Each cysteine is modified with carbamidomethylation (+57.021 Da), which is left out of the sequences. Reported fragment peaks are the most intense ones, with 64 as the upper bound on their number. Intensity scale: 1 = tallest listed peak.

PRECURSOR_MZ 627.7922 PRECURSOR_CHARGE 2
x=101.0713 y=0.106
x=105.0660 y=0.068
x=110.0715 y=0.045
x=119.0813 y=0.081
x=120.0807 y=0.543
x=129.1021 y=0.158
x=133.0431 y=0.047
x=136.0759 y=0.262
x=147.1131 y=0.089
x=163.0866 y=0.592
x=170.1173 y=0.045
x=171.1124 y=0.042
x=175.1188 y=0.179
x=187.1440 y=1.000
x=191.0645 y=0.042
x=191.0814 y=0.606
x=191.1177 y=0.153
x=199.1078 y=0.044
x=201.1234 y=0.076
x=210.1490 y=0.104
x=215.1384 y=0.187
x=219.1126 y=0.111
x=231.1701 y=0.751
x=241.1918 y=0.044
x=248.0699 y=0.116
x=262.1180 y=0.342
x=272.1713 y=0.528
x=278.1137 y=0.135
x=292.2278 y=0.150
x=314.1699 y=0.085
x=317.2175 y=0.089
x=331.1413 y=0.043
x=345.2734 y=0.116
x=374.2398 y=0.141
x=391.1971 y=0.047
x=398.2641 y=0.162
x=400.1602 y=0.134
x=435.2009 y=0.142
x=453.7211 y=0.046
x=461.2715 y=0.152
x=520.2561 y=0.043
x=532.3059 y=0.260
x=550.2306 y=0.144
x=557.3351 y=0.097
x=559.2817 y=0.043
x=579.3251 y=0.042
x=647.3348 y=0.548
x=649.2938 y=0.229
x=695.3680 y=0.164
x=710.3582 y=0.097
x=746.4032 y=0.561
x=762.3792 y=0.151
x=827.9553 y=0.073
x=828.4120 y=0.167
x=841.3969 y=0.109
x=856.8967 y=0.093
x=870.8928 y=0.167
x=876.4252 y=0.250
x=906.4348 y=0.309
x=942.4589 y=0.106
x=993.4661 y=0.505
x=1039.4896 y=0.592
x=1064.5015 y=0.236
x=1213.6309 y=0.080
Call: (+43.01)-FASCVDASGGLK [high, 99%]
Modified residues: carbamylation on the N-terminus; Mass error: -0.9 ppm; Share of listed intensity explained: 41%; Bonds covered: 10 of 11; Source protein: RNA-binding protein 12B (RBM12B, Q8IXT5); Location: 201-212; Organism: Homo sapiens; Observed mass: 1253.570 Da
Fragment assignments:
x=101.0713 y=0.106 (?)
x=105.0660 y=0.068 (?)
x=110.0715 y=0.045 (?)
x=119.0813 y=0.081 (?)
x=120.0807 y=0.543 (immonium F)
x=129.1021 y=0.158 (y1-H2O+)
x=133.0431 y=0.047 (immonium C(cam))
x=136.0759 y=0.262 (?)
x=147.1131 y=0.089 (y1+)
x=163.0866 y=0.592 (a1+)
x=170.1173 y=0.045 (?)
x=171.1124 y=0.042 (?)
x=175.1188 y=0.179 (?)
x=187.1440 y=1.000 (?)
x=191.0645 y=0.042 (?)
x=191.0814 y=0.606 (b1+)
x=191.1177 y=0.153 (?)
x=199.1078 y=0.044 (?)
x=201.1234 y=0.076 (?)
x=210.1490 y=0.104 (?)
x=215.1384 y=0.187 (?)
x=219.1126 y=0.111 (?)
x=231.1701 y=0.751 (?)
x=241.1918 y=0.044 (?)
x=248.0699 y=0.116 (?)
x=262.1180 y=0.342 (b2+)
x=272.1713 y=0.528 (?)
x=278.1137 y=0.135 (?)
x=292.2278 y=0.150 (?)
x=314.1699 y=0.085 (?)
x=317.2175 y=0.089 (y3+)
x=331.1413 y=0.043 (b3-H2O+)
x=345.2734 y=0.116 (?)
x=374.2398 y=0.141 (y4+)
x=391.1971 y=0.047 (?)
x=398.2641 y=0.162 (?)
x=400.1602 y=0.134 (?)
x=435.2009 y=0.142 (?)
x=453.7211 y=0.046 (y9++)
x=461.2715 y=0.152 (y5+)
x=520.2561 y=0.043 (?)
x=532.3059 y=0.260 (y6+)
x=550.2306 y=0.144 (?)
x=557.3351 y=0.097 (?)
x=559.2817 y=0.043 (?)
x=579.3251 y=0.042 (?)
x=647.3348 y=0.548 (y7+)
x=649.2938 y=0.229 (?)
x=695.3680 y=0.164 (?)
x=710.3582 y=0.097 (?)
x=746.4032 y=0.561 (y8+)
x=762.3792 y=0.151 (?)
x=827.9553 y=0.073 (?)
x=828.4120 y=0.167 (?)
x=841.3969 y=0.109 (?)
x=856.8967 y=0.093 (?)
x=870.8928 y=0.167 (?)
x=876.4252 y=0.250 (?)
x=906.4348 y=0.309 (y9+)
x=942.4589 y=0.106 (?)
x=993.4661 y=0.505 (y10+)
x=1039.4896 y=0.592 (?)
x=1064.5015 y=0.236 (y11+)
x=1213.6309 y=0.080 (?)

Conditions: Taxon: Homo sapiens. Experimental condition: strain: U2OS; treatment: untreated; time: 0 h; extract: His10-SUMO-2 conjugate purification (denaturing). Digestion of the proteins employed trypsin. Tandem mass spectra were obtained by HCD.